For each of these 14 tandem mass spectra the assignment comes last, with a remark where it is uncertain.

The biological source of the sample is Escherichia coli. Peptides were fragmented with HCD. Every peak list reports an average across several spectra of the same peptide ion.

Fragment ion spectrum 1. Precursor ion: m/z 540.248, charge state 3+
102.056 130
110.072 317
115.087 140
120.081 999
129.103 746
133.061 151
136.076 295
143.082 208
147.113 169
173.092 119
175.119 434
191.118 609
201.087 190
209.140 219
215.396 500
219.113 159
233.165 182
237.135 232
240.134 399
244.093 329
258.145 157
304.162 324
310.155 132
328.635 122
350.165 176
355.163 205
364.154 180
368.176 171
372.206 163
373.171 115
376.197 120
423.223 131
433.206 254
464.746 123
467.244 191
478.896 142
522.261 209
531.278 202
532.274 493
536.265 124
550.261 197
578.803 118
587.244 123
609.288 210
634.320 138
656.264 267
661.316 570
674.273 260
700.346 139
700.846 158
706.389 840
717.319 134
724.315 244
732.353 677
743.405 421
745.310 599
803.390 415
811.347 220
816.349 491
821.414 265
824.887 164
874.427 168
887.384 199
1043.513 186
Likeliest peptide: [Carbamyl]-REEESAAAAEVEER, confident
Theoretical neutral mass: 1617.7231 Da
Intensity explained: 33%
Bond coverage: 10 of 13
Protein's organism: Escherichia coli
Order taken from the database: R1-E4
What each peak is:
| m/z | ion |
|---|---|
| 175.119 | y1 |
| 304.162 | y2 |
| 433.206 | y3 |
| 532.274 | y4 |
| 661.316 | y5 |
| 732.353 | y6 |
| 803.390 | y7 |
| 874.427 | y8 |
| 587.244 | b4 |
| 674.273 | b5 |
| 745.310 | b6 |
| 816.349 | b7 |
| 887.384 | b8 |
| 656.264 | b5-H2O |
| 328.635 | b5-H2O^2 |
| 364.154 | b6-H2O^2 |
| 717.319 | a6 |
| 102.056 | imm. E |

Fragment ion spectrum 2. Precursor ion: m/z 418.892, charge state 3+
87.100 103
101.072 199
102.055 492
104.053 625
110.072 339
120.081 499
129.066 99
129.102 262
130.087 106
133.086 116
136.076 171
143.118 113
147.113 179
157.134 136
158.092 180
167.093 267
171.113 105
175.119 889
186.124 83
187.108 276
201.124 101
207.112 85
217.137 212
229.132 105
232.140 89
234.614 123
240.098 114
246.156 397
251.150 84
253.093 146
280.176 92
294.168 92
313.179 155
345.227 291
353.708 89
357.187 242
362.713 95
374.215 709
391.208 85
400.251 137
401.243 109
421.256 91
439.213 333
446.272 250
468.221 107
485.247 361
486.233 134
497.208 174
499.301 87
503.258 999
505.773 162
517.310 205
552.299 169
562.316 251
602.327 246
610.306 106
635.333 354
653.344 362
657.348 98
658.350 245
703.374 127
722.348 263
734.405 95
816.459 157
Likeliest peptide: MLH[Carbamidomethyl]LTVEQAR, fairly confident
Theoretical neutral mass: 1253.6550 Da
Intensity explained: 59%
Bond coverage: 9 of 9
Protein's organism: Escherichia coli
Order taken from the database: none
What each peak is:
| m/z | ion |
|---|---|
| 175.119 | y1 |
| 246.156 | y2 |
| 374.215 | y3 |
| 503.258 | y4 |
| 602.327 | y5 |
| 703.374 | y6 |
| 816.459 | y7 |
| 505.773 | y8^2 |
| 562.316 | y9^2 |
| 439.213 | b3 |
| 552.299 | b4 |
| 653.344 | b5 |
| 158.092 | y1-NH3 |
| 229.132 | y2-NH3 |
| 357.187 | y3-NH3 |
| 485.247 | y4-H2O |
| 486.233 | y4-NH3 |
| 635.333 | b5-H2O |
| 734.405 | b6-H2O |
| 217.137 | a2 |
| 201.124 | internal-TV |
| 421.256 | internal-LH[Carbamidomethyl]L |
| 101.072 | imm. Q |
| 102.055 | imm. E |
| 104.053 | imm. M |
| 110.072 | imm. H |

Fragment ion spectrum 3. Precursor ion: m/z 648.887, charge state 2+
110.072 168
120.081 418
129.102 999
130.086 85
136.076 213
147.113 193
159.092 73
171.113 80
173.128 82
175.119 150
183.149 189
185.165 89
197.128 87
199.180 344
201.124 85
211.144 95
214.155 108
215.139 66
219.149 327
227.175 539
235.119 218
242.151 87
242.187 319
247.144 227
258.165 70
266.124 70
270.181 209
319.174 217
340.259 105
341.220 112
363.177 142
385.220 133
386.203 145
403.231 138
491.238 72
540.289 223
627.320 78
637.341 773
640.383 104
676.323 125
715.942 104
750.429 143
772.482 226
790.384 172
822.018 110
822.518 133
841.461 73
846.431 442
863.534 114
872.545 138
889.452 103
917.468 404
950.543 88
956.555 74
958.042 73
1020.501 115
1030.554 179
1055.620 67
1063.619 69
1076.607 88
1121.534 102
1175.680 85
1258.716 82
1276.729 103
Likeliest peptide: QLVIDHFAILK, fairly confident
Theoretical neutral mass: 1295.7602 Da
Intensity explained: 24%
Bond coverage: 3 of 10
Protein's organism: Escherichia coli
Order taken from the database: Q1-L2, I4-L10
What each peak is:
| m/z | ion |
|---|---|
| 147.113 | y1 |
| 956.555 | y8 |
| 1055.620 | y9 |
| 242.151 | b2 |
| 341.220 | b3 |
| 129.102 | y1-H2O |
| 130.086 | y1-NH3 |
| 242.187 | y2-H2O |
| 214.155 | a2 |
| 640.383 | precursor-NH3^2 |
| 110.072 | imm. H |
| 120.081 | imm. F |

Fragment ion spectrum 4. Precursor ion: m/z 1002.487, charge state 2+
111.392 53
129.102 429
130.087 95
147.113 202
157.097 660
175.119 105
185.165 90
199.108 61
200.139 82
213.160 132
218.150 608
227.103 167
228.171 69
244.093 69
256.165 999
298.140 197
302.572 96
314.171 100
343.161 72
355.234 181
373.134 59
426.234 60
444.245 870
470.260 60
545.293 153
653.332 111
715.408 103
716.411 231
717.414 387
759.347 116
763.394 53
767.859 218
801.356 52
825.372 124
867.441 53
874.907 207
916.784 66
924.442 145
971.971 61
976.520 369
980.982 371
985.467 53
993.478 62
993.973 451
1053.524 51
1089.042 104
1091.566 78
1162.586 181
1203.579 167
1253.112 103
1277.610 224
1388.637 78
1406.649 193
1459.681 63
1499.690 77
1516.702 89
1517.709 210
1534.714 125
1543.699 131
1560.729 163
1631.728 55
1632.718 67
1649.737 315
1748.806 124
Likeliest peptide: [Carbamyl]-LVVDQEDADGRFATPEAK, confident
Theoretical neutral mass: 2002.9596 Da
Intensity explained: 76%
Bond coverage: 14 of 17
Protein's organism: Escherichia coli
Order taken from the database: A8-D9, G10-R11, P15-E16
What each peak is:
| m/z | ion |
|---|---|
| 147.113 | y1 |
| 218.150 | y2 |
| 444.245 | y4 |
| 545.293 | y5 |
| 763.394 | y7 |
| 976.520 | y9 |
| 1162.586 | y11 |
| 1277.610 | y12 |
| 1406.649 | y13 |
| 1534.714 | y14 |
| 767.859 | y14^2 |
| 1649.737 | y15 |
| 825.372 | y15^2 |
| 1748.806 | y16 |
| 874.907 | y16^2 |
| 924.442 | y17^2 |
| 157.097 | b1 |
| 256.165 | b2 |
| 355.234 | b3 |
| 470.260 | b4 |
| 1388.637 | b12 |
| 1459.681 | b13 |
| 1560.729 | b14 |
| 130.087 | y1-NH3 |
| 200.139 | y2-H2O |
| 426.234 | y4-H2O |
| 1516.702 | y14-H2O |
| 759.347 | y14-NH3^2 |
| 1631.728 | y15-H2O |
| 1632.718 | y15-NH3 |
| 1543.699 | b14-NH3 |
| 129.102 | a1 |
| 228.171 | a2 |
| 993.478 | precursor-H2O^2 |
| 993.973 | precursor-NH3^2 |
| 199.108 | internal-TP |
| 227.103 | internal-PE |
| 244.093 | internal-DQ |
| 298.140 | internal-PEA |
| 314.171 | internal-VVD |
| 343.161 | internal-VDQ |
| 373.134 | internal-DQE |

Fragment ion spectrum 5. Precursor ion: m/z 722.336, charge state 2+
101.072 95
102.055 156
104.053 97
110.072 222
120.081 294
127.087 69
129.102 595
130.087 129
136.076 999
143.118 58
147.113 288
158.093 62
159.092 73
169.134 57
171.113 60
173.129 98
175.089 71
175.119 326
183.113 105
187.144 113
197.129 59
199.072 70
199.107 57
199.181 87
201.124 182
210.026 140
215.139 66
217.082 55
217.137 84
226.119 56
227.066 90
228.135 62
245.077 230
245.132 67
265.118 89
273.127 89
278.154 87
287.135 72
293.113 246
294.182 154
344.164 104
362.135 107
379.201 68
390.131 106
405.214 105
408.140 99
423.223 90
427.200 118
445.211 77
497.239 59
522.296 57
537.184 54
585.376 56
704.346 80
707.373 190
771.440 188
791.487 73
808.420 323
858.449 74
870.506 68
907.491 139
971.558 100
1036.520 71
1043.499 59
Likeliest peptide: EDYEVTGGAVEFK, confident
Theoretical neutral mass: 1442.6565 Da
Intensity explained: 61%
Bond coverage: 9 of 12
Order taken from the database: E1-D2, G7-A9
What each peak is:
| m/z | ion |
|---|---|
| 147.113 | y1 |
| 294.182 | y2 |
| 423.223 | y3 |
| 522.296 | y4 |
| 707.373 | y7 |
| 808.420 | y8 |
| 907.491 | y9 |
| 1036.520 | y10 |
| 245.077 | b2 |
| 408.140 | b3 |
| 537.184 | b4 |
| 129.102 | y1-H2O |
| 130.087 | y1-NH3 |
| 405.214 | y3-H2O |
| 227.066 | b2-H2O |
| 390.131 | b3-H2O |
| 102.055 | a1 |
| 217.082 | a2 |
| 143.118 | internal-AV-CO |
| 171.113 | internal-AV |
| 173.129 | internal-VT-CO |
| 183.113 | internal-VT-H2O |
| 201.124 | internal-VT |
| 228.135 | internal-GAV |
| 265.118 | internal-YE-CO |
| 287.135 | internal-TGGA |
| 293.113 | internal-YE |
| 120.081 | imm. F |
| 136.076 | imm. Y |

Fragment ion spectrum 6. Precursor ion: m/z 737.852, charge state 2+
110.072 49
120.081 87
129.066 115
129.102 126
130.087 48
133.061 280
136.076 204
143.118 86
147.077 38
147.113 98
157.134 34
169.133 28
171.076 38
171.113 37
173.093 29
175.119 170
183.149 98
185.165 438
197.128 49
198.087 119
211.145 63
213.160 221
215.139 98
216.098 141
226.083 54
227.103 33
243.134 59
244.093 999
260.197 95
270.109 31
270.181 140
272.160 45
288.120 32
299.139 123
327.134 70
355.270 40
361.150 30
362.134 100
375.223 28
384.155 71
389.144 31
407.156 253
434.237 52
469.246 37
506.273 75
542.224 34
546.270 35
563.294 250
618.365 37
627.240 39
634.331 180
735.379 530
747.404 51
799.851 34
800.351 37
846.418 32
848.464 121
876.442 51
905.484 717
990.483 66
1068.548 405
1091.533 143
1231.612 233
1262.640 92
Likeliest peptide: NQ[Deamidated]YYGITAGPAYR, leaning; or N[Deamidated]QYYGITAGPAYR, doubtful
Localization is not certain.
Protein's organism: Escherichia coli
What each peak is (top candidate):
| m/z | ion |
|---|---|
| 175.119 | y1 |
| 506.273 | y4 |
| 563.294 | y5 |
| 634.331 | y6 |
| 735.379 | y7 |
| 848.464 | y8 |
| 905.484 | y9 |
| 1068.548 | y10 |
| 1231.612 | y11 |
| 244.093 | b2 |
| 407.156 | b3 |
| 627.240 | b5 |
| 546.270 | y5-NH3 |
| 226.083 | b2-H2O |
| 389.144 | b3-H2O |
| 216.098 | a2 |
| 129.066 | internal-AG |
| 143.118 | internal-GI-CO |
| 171.113 | internal-GI |
| 173.093 | internal-TA |
| 197.128 | internal-IT-H2O |
| 215.139 | internal-IT |
| 272.160 | internal-GIT |
| 299.139 | internal-YY-CO |
| 327.134 | internal-YY |
| 384.155 | internal-YYG |
| 136.076 | imm. Y |

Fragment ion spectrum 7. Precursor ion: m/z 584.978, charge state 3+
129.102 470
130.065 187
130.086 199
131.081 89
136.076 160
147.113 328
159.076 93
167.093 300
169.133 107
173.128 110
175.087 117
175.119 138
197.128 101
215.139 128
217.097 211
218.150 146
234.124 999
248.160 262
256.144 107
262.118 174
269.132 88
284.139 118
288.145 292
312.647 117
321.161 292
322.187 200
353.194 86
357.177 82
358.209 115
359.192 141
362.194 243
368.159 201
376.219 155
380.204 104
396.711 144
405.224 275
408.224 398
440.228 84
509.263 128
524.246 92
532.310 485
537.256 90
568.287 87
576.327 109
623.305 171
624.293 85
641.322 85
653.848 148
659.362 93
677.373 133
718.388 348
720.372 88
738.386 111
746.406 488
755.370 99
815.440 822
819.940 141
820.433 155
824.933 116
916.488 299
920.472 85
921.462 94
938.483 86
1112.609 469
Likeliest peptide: NFGKH[Carbamidomethyl]PVTPWGVQTK, fairly confident
Theoretical neutral mass: 1751.9107 Da
Intensity explained: 66%
Bond coverage: 11 of 14
Protein's organism: Escherichia coli
Order taken from the database: G3-K4, P6-V7, G11-V12
What each peak is:
| m/z | ion |
|---|---|
| 147.113 | y1 |
| 248.160 | y2 |
| 376.219 | y3 |
| 532.310 | y5 |
| 718.388 | y6 |
| 815.440 | y7 |
| 408.224 | y7^2 |
| 916.488 | y8 |
| 1112.609 | y10 |
| 653.848 | y11^2 |
| 746.406 | y13^2 |
| 819.940 | y14^2 |
| 262.118 | b2 |
| 321.161 | b5^2 |
| 938.483 | b8 |
| 129.102 | y1-H2O |
| 130.086 | y1-NH3 |
| 358.209 | y3-H2O |
| 359.192 | y3-NH3 |
| 623.305 | b5-H2O |
| 624.293 | b5-NH3 |
| 312.647 | b5-NH3^2 |
| 920.472 | b8-H2O |
| 921.462 | b8-NH3 |
| 509.263 | b9-H2O^2 |
| 234.124 | a2 |
| 169.133 | internal-PV-CO |
| 197.128 | internal-PV |
| 256.144 | internal-PW-CO |
| 284.139 | internal-PW |
| 380.204 | internal-GKH[Carbamidomethyl] |
| 440.228 | internal-PWGV |
| 568.287 | internal-PWGVQ |
| 820.433 | y14^2 iso1 |

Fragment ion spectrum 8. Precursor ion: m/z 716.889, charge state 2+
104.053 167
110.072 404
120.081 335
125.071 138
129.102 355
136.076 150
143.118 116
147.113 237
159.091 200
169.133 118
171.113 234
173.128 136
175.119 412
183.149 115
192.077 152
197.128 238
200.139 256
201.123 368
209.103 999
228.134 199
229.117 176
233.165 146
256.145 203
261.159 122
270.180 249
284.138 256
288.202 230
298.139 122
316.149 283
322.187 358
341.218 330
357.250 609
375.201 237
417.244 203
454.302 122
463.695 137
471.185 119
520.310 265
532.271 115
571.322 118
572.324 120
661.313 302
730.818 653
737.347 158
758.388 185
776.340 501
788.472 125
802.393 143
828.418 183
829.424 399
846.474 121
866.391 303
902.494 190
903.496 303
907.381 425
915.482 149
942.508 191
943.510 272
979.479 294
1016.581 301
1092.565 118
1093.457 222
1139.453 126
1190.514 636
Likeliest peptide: GLVALIEASDAM[Oxidation]VK, fairly confident
Theoretical neutral mass: 1431.7643 Da
Intensity explained: 20%
Bond coverage: 7 of 13
Protein's organism: Escherichia coli
Order taken from the database: G1-L2, A8-V13
What each peak is:
| m/z | ion |
|---|---|
| 147.113 | y1 |
| 737.347 | y7 |
| 866.391 | y8 |
| 979.479 | y9 |
| 1092.565 | y10 |
| 171.113 | b2 |
| 270.180 | b3 |
| 341.218 | b4 |
| 454.302 | b5 |
| 129.102 | y1-H2O |
| 375.201 | y3-H2O |
| 802.393 | y8-CH4SO |
| 915.482 | y9-CH4SO |
| 143.118 | a2 |
| 104.053 | imm. M |

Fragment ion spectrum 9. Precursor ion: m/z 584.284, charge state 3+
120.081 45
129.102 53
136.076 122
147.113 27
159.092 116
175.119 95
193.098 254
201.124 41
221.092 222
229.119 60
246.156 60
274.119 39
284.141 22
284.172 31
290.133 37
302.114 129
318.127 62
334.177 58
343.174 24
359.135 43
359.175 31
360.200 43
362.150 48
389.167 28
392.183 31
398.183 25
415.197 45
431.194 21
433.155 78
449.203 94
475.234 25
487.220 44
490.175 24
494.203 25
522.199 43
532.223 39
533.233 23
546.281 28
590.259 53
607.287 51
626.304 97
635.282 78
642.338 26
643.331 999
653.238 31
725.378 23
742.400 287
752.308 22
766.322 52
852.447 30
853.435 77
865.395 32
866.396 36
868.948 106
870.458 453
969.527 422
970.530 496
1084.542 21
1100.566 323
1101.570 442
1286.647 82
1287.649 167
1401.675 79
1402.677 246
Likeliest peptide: GYIDWM[Oxidation]VQVPWNAR, leaning; or GYIDW[Oxidation]MVQVPWNAR, doubtful
Localization is not certain.
Protein's organism: Escherichia coli
What each peak is (top candidate):
| m/z | ion |
|---|---|
| 175.119 | y1 |
| 246.156 | y2 |
| 360.200 | y3 |
| 546.281 | y4 |
| 643.331 | y5 |
| 742.400 | y6 |
| 870.458 | y7 |
| 969.527 | y8 |
| 221.092 | b2 |
| 334.177 | b3 |
| 449.203 | b4 |
| 635.282 | b5 |
| 343.174 | y3-NH3 |
| 626.304 | y5-NH3 |
| 725.378 | y6-NH3 |
| 853.435 | y7-NH3 |
| 431.194 | b4-H2O |
| 193.098 | a2 |
| 607.287 | a5 |
| 201.124 | internal-ID-CO |
| 229.119 | internal-ID |
| 274.119 | internal-DW-CO |
| 284.141 | internal-PW |
| 302.114 | internal-DW |
| 392.183 | internal-YID |
| 398.183 | internal-PWN |
| 415.197 | internal-IDW |
| 136.076 | imm. Y |
| 159.092 | imm. W |
| 970.530 | y8 iso1 |

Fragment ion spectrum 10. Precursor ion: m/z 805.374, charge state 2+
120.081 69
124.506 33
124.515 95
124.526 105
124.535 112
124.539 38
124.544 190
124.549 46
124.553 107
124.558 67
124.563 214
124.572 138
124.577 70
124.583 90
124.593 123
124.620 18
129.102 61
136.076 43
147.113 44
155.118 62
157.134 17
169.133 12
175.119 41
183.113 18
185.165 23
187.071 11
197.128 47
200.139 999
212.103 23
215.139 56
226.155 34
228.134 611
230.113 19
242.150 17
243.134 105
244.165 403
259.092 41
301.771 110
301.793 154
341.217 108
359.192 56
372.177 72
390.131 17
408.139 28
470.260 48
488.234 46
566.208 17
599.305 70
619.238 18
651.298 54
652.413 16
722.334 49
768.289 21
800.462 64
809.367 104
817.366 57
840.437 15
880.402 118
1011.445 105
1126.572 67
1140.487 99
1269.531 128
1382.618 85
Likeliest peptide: [Carbamidomethyl]-GLIEEMASAYEDPK, confident
Theoretical neutral mass: 1608.7341 Da
Intensity explained: 61%
Bond coverage: 12 of 13
Protein's organism: Escherichia coli
Order taken from the database: G1-L2
What each peak is:
| m/z | ion |
|---|---|
| 147.113 | y1 |
| 244.165 | y2 |
| 359.192 | y3 |
| 488.234 | y4 |
| 651.298 | y5 |
| 722.334 | y6 |
| 809.367 | y7 |
| 880.402 | y8 |
| 1011.445 | y9 |
| 1140.487 | y10 |
| 1269.531 | y11 |
| 1382.618 | y12 |
| 228.134 | b2 |
| 341.217 | b3 |
| 470.260 | b4 |
| 599.305 | b5 |
| 129.102 | y1-H2O |
| 226.155 | y2-H2O |
| 200.139 | a2 |
| 212.103 | internal-ASA-H2O |
| 215.139 | internal-IE-CO |
| 230.113 | internal-ASA |
| 243.134 | internal-IE |
| 259.092 | internal-EE |
| 372.177 | internal-IEE |
| 390.131 | internal-EEM |
| 408.139 | internal-YED |
| 136.076 | imm. Y |

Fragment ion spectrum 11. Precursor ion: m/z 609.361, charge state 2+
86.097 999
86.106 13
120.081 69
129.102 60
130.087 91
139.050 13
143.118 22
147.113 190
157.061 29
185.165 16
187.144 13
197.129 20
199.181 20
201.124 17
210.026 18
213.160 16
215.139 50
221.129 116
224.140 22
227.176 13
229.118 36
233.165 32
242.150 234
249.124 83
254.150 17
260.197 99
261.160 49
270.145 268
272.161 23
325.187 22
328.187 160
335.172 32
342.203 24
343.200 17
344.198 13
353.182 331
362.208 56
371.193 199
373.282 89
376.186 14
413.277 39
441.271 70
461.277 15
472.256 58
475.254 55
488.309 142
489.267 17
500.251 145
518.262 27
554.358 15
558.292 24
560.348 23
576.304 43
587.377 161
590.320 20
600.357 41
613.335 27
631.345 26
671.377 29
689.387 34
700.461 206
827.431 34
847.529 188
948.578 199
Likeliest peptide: [Formyl]-AGLTFLVDLIK, confident
Theoretical neutral mass: 1216.7067 Da
Intensity explained: 91%
Bond coverage: 9 of 10
Protein's organism: Escherichia coli
Order taken from the database: A1-G2
What each peak is:
| m/z | ion |
|---|---|
| 147.113 | y1 |
| 260.197 | y2 |
| 373.282 | y3 |
| 488.309 | y4 |
| 587.377 | y5 |
| 700.461 | y6 |
| 847.529 | y7 |
| 948.578 | y8 |
| 157.061 | b2 |
| 270.145 | b3 |
| 371.193 | b4 |
| 518.262 | b5 |
| 631.345 | b6 |
| 129.102 | y1-H2O |
| 130.087 | y1-NH3 |
| 139.050 | b2-H2O |
| 353.182 | b4-H2O |
| 500.251 | b5-H2O |
| 613.335 | b6-H2O |
| 827.431 | b8-H2O |
| 242.150 | a3 |
| 343.200 | a4 |
| 600.357 | precursor-H2O^2 |
| 185.165 | internal-LV-CO |
| 187.144 | internal-LT-CO |
| 197.129 | internal-LT-H2O |
| 199.181 | internal-LI-CO |
| 201.124 | internal-DL-CO |
| 213.160 | internal-LV |
| 215.139 | internal-LT |
| 221.129 | internal-TF-CO |
| 227.176 | internal-LI |
| 229.118 | internal-DL |
| 233.165 | internal-FL-CO |
| 249.124 | internal-TF |
| 254.150 | internal-GLT-H2O |
| 261.160 | internal-FL |
| 272.161 | internal-GLT |
| 328.187 | internal-LVD |
| 342.203 | internal-DLI |
| 344.198 | internal-LTF-H2O |
| 362.208 | internal-LTF |
| 441.271 | internal-LVDL |
| 461.277 | internal-TFLV |
| 475.254 | internal-FLVD |
| 86.097 | imm. L/I |
| 120.081 | imm. F |

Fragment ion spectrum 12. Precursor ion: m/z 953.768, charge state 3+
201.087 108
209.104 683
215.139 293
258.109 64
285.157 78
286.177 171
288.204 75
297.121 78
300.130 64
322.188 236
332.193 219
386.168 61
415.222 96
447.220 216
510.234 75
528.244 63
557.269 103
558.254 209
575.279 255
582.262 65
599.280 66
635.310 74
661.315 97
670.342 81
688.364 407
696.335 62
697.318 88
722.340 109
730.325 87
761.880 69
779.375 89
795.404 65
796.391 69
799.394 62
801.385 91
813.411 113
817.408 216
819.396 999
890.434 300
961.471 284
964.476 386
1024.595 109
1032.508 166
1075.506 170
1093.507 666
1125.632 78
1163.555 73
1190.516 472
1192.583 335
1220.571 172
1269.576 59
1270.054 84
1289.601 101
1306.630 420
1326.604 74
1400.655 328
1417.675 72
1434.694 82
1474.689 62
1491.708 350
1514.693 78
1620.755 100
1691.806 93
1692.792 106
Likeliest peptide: AHIGGNGTAGEWGHNPLPWMDEDELR, fairly confident
Theoretical neutral mass: 2858.2831 Da
Intensity explained: 20%
Bond coverage: 8 of 25
Protein's organism: Escherichia coli
Order taken from the database: A1-H2, G4-A9, G10-H14, P16-L17, P18-D21, E22-E24, L25-R26
What each peak is:
| m/z | ion |
|---|---|
| 288.204 | y2 |
| 661.315 | y5 |
| 1190.516 | y9 |
| 1400.655 | y11 |
| 1514.693 | y12 |
| 209.104 | b2 |
| 322.188 | b3 |
| 779.375 | b9 |
| 730.325 | b15^2 |
| 258.109 | internal-AGE |

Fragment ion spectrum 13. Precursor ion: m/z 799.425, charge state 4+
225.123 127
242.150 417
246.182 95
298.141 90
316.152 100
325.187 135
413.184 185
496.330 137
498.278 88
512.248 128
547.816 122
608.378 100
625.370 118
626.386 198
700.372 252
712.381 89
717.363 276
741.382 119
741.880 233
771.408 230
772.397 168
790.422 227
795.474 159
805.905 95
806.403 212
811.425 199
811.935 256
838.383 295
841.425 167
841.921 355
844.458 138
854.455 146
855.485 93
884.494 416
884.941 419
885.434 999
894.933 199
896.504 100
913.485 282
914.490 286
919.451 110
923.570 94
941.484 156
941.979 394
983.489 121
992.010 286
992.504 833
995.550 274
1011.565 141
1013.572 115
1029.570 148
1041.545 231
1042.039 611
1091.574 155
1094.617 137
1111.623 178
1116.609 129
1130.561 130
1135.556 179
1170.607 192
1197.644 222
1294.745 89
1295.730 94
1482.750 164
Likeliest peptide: LQTLGLTQGTVVTISAEGEDEQ[Deamidated]KAVEHLVK, confident
Theoretical neutral mass: 3193.6718 Da
Intensity explained: 49%
Bond coverage: 16 of 29
Protein's organism: Escherichia coli
Order taken from the database: L1-Q2, T3-L6, T7-Q8, G9-T10, G18-Q22, A24-V25, H27-L28, V29-K30
What each peak is:
| m/z | ion |
|---|---|
| 246.182 | y2 |
| 496.330 | y4 |
| 625.370 | y5 |
| 795.474 | y7 |
| 923.570 | y8 |
| 1482.750 | y13 |
| 741.880 | y13^2 |
| 806.403 | y14^2 |
| 841.921 | y15^2 |
| 885.434 | y16^2 |
| 941.979 | y17^2 |
| 992.504 | y18^2 |
| 1042.039 | y19^2 |
| 1091.574 | y20^2 |
| 1170.607 | y22^2 |
| 242.150 | b2 |
| 626.386 | b6 |
| 855.485 | b8 |
| 1013.572 | b10 |
| 983.489 | y18-H2O^2 |
| 225.123 | b2-NH3 |
| 325.187 | b3-H2O |
| 608.378 | b6-H2O |
| 995.550 | b10-H2O |
| 1094.617 | b11-H2O |
| 1294.745 | b13-H2O |
| 1295.730 | b13-NH3 |

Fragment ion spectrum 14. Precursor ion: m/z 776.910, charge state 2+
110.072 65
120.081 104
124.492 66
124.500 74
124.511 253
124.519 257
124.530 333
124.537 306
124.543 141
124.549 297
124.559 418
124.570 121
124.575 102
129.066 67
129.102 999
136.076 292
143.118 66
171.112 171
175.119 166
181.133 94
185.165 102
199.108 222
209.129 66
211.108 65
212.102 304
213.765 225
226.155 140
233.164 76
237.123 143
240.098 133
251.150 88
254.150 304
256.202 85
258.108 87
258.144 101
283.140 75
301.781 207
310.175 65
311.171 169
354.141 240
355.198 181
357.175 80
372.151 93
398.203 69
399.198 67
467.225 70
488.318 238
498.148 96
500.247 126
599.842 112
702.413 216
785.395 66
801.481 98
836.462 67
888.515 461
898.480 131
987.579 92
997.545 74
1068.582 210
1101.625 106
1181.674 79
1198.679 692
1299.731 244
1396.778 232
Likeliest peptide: EQNIAVLWVTHDK, fairly confident
Theoretical neutral mass: 1551.8045 Da
Intensity explained: 22%
Bond coverage: 8 of 12
Protein's organism: Escherichia coli
Order taken from the database: E1-Q2, W8-V9, H11-K13
What each peak is:
| m/z | ion |
|---|---|
| 399.198 | y3 |
| 500.247 | y4 |
| 785.395 | y6 |
| 898.480 | y7 |
| 997.545 | y8 |
| 1068.582 | y9 |
| 1181.674 | y10 |
| 258.108 | b2 |
| 372.151 | b3 |
| 129.102 | y1-H2O |
| 240.098 | b2-H2O |
| 354.141 | b3-H2O |
| 467.225 | b4-H2O |
| 110.072 | imm. H |